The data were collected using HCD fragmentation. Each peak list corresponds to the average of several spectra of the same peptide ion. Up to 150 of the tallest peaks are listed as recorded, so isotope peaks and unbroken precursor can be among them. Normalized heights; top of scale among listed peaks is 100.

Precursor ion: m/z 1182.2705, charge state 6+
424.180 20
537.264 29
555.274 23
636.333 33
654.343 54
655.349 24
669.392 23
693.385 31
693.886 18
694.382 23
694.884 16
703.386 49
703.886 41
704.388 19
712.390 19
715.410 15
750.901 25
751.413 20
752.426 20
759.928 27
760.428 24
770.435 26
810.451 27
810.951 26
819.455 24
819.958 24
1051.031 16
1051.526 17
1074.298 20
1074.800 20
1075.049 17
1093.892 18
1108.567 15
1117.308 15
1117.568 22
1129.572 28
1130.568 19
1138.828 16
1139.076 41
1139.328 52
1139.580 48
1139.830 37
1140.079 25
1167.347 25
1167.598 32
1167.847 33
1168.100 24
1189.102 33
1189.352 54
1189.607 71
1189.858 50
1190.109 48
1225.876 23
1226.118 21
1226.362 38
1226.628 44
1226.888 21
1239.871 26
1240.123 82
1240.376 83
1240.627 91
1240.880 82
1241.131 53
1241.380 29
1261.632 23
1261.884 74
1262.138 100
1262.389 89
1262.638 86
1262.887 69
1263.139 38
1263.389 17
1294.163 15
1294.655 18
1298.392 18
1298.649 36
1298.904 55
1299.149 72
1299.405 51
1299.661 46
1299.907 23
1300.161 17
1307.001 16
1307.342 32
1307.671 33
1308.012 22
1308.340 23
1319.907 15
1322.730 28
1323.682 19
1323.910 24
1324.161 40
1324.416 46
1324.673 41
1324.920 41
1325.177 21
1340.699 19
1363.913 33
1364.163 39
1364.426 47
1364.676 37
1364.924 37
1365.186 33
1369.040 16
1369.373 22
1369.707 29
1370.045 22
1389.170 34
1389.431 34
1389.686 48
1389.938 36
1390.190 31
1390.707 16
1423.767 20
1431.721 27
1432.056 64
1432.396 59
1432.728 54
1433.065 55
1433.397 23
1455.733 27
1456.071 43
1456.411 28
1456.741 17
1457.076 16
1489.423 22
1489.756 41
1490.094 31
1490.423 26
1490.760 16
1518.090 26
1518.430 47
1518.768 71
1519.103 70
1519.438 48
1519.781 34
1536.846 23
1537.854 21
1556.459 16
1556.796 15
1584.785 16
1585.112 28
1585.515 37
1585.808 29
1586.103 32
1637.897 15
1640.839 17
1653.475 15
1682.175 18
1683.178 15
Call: ESGPALVKPTQTLTLTC(+57.02)TFSGFSLSTAGMSVGWIRQPPGKALEWLADIWWDDKKHYNPSLKDR, highly likely
Mods: carbamidomethylation on C17
Monoisotopic mass: 7087.5793 Da
Intensity explained: 30%
Cleavages seen: 16 of 62
Annotation: [(715.410, "y6"), (1129.572, "y9"), (693.385, "y11++"), (750.901, "y12++"), (1051.031, "y16++"), (1307.001, "y32+++"), (1369.040, "y34+++"), (1431.721, "y36+++"), (1518.090, "y39+++"), (1584.785, "y41+++"), (555.274, "b6"), (654.343, "b7"), (1322.730, "b13"), (1423.767, "b14"), (712.390, "b14++"), (1536.846, "b15"), (1637.897, "b16"), (819.455, "b16++"), (1585.808, "b31++"), (424.180, "b5-H2O"), (537.264, "b6-H2O"), (636.333, "b7-H2O"), (703.386, "b14-H2O++"), (759.928, "b15-H2O++"), (810.451, "b16-H2O++"), (655.349, "b7 M+1"), (693.886, "y11++ M+1"), (694.382, "y11++ M+2"), (694.884, "y11++ M+3"), (703.886, "b14-H2O++ M+1"), (704.388, "b14-H2O++ M+2"), (751.413, "y12++ M+1"), (760.428, "b15-H2O++ M+1"), (810.951, "b16-H2O++ M+1"), (819.958, "b16++ M+1"), (1051.526, "y16++ M+1"), (1130.568, "y9 M+1"), (1307.342, "y32+++ M+1"), (1307.671, "y32+++ M+2"), (1308.012, "y32+++ M+3"), (1369.373, "y34+++ M+1"), (1369.707, "y34+++ M+2"), (1370.045, "y34+++ M+3"), (1432.056, "y36+++ M+1"), (1432.396, "y36+++ M+2"), (1432.728, "y36+++ M+3"), (1518.430, "y39+++ M+1"), (1518.768, "y39+++ M+2"), (1519.103, "y39+++ M+3"), (1537.854, "b15 M+1"), (1585.112, "y41+++ M+1")]